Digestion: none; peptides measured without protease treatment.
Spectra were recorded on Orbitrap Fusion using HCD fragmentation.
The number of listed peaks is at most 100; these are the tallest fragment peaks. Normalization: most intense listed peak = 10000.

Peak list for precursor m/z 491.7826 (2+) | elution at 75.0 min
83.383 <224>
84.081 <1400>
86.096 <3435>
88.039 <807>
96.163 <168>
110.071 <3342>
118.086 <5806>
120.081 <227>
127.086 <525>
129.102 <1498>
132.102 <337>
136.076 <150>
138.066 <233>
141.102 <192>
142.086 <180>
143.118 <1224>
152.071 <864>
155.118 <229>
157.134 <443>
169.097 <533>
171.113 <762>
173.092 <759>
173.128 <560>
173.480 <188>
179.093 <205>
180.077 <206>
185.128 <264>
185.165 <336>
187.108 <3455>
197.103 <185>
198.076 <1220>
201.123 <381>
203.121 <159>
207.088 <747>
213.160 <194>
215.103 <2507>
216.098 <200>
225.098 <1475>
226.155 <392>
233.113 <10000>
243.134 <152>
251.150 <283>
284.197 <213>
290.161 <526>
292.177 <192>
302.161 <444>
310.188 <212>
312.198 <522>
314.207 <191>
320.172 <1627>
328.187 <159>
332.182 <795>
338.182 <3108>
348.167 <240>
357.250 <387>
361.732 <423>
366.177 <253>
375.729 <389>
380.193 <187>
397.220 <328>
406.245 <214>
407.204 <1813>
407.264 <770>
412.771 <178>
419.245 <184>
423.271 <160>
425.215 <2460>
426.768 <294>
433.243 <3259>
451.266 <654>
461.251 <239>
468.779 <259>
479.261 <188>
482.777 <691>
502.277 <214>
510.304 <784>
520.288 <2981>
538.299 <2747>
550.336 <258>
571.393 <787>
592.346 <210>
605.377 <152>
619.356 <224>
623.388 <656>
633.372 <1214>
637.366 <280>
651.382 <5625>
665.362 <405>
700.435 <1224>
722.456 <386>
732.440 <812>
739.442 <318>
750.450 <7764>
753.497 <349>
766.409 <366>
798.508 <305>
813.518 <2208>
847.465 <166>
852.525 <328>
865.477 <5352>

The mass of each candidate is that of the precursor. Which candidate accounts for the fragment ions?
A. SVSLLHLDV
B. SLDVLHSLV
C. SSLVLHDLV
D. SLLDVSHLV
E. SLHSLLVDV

Option E: SLHSLLVDV.

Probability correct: 99%
Fragment ions: 86.10 (L/I immonium); 88.04 (D immonium); 110.07 (H immonium); 118.09 (y1); 173.13 (a2); 185.17 (int LV-28); 197.10 (int HS-28); 201.12 (b2); 207.09 (int HS-18); 213.16 (int LV); 215.10 (y2-18); 225.10 (int HS); 233.11 (y2); 251.15 (int LH); 310.19 (a3); 314.21 (int SLL); 320.17 (b3-18); 328.19 (int LVD); 332.18 (y3); 338.18 (b3); 375.73 (b7(2+)); 397.22 (a4); 407.20 (b4-18); 425.22 (b4); 433.24 (b8(2+)); 451.27 (int LHSL); 482.78 (p-18(2+)); 510.30 (a5); 520.29 (b5-18); 538.30 (b5); 623.39 (a6); 633.37 (b6-18); 651.38 (b6); 722.46 (a7); 732.44 (b7-18); 750.45 (b7); 847.47 (b8-18); 865.48 (b8)